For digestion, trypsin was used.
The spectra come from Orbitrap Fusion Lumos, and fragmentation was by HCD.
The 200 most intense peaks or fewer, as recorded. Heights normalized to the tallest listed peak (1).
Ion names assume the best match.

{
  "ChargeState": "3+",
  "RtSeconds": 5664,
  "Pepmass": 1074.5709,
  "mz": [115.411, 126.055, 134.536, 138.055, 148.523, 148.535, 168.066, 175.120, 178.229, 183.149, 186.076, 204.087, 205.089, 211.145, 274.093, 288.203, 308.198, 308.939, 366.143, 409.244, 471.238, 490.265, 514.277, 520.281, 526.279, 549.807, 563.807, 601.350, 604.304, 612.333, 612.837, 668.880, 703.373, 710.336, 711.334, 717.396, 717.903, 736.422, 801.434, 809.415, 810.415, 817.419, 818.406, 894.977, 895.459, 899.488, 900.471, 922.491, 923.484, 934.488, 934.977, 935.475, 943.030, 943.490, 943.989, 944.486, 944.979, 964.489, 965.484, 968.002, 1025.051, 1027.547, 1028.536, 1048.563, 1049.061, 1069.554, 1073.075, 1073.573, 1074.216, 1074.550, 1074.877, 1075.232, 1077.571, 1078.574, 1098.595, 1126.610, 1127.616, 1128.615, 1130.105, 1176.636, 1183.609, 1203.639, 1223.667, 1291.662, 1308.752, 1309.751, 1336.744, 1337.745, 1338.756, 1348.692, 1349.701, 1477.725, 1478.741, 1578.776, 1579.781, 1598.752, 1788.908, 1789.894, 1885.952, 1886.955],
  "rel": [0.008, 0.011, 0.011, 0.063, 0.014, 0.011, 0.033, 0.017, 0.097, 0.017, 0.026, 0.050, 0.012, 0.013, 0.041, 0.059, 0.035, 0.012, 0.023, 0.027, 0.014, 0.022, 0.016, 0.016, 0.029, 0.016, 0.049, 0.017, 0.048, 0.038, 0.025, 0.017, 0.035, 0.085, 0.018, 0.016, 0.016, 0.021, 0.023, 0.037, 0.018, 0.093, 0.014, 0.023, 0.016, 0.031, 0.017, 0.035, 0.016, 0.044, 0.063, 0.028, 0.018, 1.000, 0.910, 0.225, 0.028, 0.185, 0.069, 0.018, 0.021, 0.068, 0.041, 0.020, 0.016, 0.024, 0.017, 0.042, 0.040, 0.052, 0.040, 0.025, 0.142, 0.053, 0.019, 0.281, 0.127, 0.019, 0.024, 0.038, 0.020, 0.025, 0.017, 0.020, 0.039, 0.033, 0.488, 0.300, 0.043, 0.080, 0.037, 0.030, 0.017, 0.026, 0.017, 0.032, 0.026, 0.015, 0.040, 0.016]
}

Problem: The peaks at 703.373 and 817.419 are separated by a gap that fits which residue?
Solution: The observed gap, 114.046, agrees with the residue mass of asparagine (N), 114.043.

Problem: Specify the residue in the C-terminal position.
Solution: That is arginine (R).

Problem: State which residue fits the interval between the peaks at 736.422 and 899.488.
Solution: gap=163.066; residue=tyrosine (Y); residue mass=163.063

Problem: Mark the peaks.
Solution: 175.12: y1, 288.20: y2, 490.27: y4, 604.30: y5, 703.37: y6, 817.42: y7, 964.49: y8, 1077.57: y9, 1176.64: y10, 1291.66: y11, 1348.69: y12, 1477.73: y13, 1578.78: y14, 1788.91: y16, 894.98: y16²⁺, 1885.95: y17, 943.49: y17²⁺, 1048.56: y19²⁺, 526.28: b4, 736.42: b6, 899.49: b7, 1027.55: b8, 514.28: b8²⁺, 1126.61: b9, 563.81: b9²⁺, 1223.67: b10, 612.33: b10²⁺, 1336.74: b11, 668.88: b11²⁺, 717.40: b12²⁺, 934.49: y17-H2O²⁺, 934.98: y17-NH3²⁺, 1308.75: a11, 183.15: PL-CO internal, 211.15: PL internal, 308.20: PIP internal, 409.24: PPLT internal, 612.84: b10²⁺ isotope, 717.90: b12²⁺ isotope, 935.48: y17-NH3²⁺ isotope, 943.99: y17²⁺ isotope, 944.49: y17²⁺ 2nd isotope, 944.98: y17²⁺ 3rd isotope, 1049.06: y19²⁺ isotope, 1078.57: y9 isotope, 1127.62: b9 isotope, 1128.62: b9 2nd isotope, 1309.75: a11 isotope, 1337.75: b11 isotope, 1338.76: b11 2nd isotope, 1349.70: y12 isotope, 1579.78: y14 isotope, 1886.96: y17 isotope

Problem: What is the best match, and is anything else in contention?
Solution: LFQHPLYQVPIPPLTEGDVLFNVNSDIR
Probability correct: 0.99

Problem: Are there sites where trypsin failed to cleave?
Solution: Count: 0.

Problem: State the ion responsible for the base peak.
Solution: mz=943.490; ion=y17²⁺; description=the last 17 residues (PPLTEGDVLFNVNSDIR), charge 2+

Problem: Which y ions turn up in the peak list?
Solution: y1, y2, y4, y5, y6, y7, y8, y9, y10, y11, y12, y13, y14, y16, y17 and y19.

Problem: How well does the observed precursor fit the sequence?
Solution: Theoretical m/z 1074.5713; mass error -0.4 ppm.